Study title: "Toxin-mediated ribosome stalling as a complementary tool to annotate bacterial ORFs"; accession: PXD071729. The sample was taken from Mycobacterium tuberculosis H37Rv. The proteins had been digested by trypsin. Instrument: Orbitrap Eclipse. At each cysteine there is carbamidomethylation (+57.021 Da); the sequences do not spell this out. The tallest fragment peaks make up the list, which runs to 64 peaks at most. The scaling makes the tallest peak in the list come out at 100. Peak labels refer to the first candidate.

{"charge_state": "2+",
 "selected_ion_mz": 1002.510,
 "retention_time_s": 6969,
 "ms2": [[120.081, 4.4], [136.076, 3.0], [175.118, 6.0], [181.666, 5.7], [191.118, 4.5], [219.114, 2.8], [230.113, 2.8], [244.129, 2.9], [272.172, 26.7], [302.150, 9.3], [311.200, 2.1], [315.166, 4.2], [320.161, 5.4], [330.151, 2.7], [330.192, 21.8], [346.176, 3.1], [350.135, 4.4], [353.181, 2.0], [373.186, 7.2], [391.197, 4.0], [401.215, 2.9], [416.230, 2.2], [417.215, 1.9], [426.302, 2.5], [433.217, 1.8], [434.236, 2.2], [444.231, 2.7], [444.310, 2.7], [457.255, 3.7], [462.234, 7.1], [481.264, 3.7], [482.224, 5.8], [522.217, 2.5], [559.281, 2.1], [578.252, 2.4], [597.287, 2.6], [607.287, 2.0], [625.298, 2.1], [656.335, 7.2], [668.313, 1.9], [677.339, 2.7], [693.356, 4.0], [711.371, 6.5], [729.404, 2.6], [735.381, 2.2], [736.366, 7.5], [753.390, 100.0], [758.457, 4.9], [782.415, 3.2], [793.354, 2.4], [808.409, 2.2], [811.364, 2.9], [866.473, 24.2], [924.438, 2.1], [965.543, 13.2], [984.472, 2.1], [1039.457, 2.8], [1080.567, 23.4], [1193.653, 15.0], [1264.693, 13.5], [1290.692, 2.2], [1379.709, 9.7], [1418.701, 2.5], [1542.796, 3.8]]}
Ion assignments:
  175.12 y1
  272.17 y2
  401.22 y3
  559.28 y5
  656.34 y6
  753.39 y7
  866.47 y8
  965.54 y9
  1080.57 y10
  1193.65 y11
  1264.69 y12
  1379.71 y13
  1542.80 y14
  219.11 b2
  320.16 b3
  391.20 b4
  462.23 b5
  625.30 b6
  811.36 b8
  924.44 b9
  735.38 y7-H2O
  736.37 y7-NH3
  302.15 b3-H2O
  373.19 b4-H2O
  607.29 b6-H2O
  793.35 b8-H2O
  191.12 a2
  434.24 a5
  244.13 int. TAA
  350.14 int. AYD
  353.18 int. PPSA
  482.22 int. PPSAE
  120.08 imm. F
  136.08 imm. Y
First choice: AFTAAYDALDVLPPSAEPR
Assignment confidence: 99%
Theoretical neutral mass: 2003.0000 Da
Explained intensity: 75%
Bond coverage: 16 of 18
From protein: Cysteine--tRNA ligase (cysS, P9WFW1)
Protein's organism: Mycobacterium tuberculosis
Measured neutral mass: 2003.005 Da